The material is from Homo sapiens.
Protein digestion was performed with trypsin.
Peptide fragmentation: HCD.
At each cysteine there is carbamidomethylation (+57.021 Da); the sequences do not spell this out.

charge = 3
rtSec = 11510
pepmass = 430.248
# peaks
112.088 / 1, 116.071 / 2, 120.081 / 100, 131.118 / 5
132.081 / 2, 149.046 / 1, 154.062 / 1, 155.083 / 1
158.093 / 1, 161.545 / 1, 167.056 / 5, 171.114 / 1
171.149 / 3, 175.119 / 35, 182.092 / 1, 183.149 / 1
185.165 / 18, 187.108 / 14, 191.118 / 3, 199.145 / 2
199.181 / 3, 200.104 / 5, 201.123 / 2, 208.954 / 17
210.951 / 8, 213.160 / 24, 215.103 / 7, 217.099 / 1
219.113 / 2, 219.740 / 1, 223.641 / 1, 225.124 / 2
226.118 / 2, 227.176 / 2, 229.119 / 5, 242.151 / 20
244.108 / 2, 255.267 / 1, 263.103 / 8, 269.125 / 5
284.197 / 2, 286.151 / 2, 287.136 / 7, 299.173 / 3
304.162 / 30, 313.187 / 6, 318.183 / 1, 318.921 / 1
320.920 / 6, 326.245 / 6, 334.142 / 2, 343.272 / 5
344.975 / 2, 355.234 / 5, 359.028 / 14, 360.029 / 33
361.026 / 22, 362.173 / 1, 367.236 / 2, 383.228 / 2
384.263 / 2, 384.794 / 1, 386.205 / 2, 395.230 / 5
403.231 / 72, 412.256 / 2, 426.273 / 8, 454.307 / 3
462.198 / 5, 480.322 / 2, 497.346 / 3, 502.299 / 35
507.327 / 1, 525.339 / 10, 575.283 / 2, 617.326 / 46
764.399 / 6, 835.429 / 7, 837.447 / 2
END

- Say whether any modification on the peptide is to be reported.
  No, there is none to report.

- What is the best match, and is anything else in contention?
  VLLQAFDVVER - 99%

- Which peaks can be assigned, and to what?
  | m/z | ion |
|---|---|
| 175.12 | y1 |
| 304.16 | y2 |
| 403.23 | y3 |
| 502.30 | y4 |
| 617.33 | y5 |
| 764.40 | y6 |
| 835.43 | y7 |
| 213.16 | b2 |
| 326.25 | b3 |
| 454.31 | b4 |
| 525.34 | b5 |
| 158.09 | y1-NH3 |
| 286.15 | y2-H2O |
| 287.14 | y2-NH3 |
| 386.21 | y3-NH3 |
| 507.33 | b5-H2O |
| 185.17 | a2 |
| 497.35 | a5 |
| 171.15 | int. VV-CO |
| 187.11 | int. DV-CO |
| 191.12 | int. AF-CO |
| 199.15 | int. VV |
| 199.18 | int. LL-CO |
| 200.10 | int. QA |
| 201.12 | int. VE-CO |
| 215.10 | int. DV |
| 219.11 | int. AF |
| 227.18 | int. LL |
| 229.12 | int. VE |
| 242.15 | int. LQ |
| 263.10 | int. FD |
| 313.19 | int. LQA |
| 334.14 | int. AFD |
| 355.23 | int. LLQ |
| 362.17 | int. FDV |
| 426.27 | int. LLQA |
| 462.20 | int. QAFD |
| 112.09 | imm. R-NH3 |
| 120.08 | imm. F |

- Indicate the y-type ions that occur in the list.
  y1, y2, y3, y4, y5, y6 and y7.

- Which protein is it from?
  TGF-beta-activated kinase 1 and MAP3K7-binding protein 1 (TAB1, Q15750), residues 105 to 115.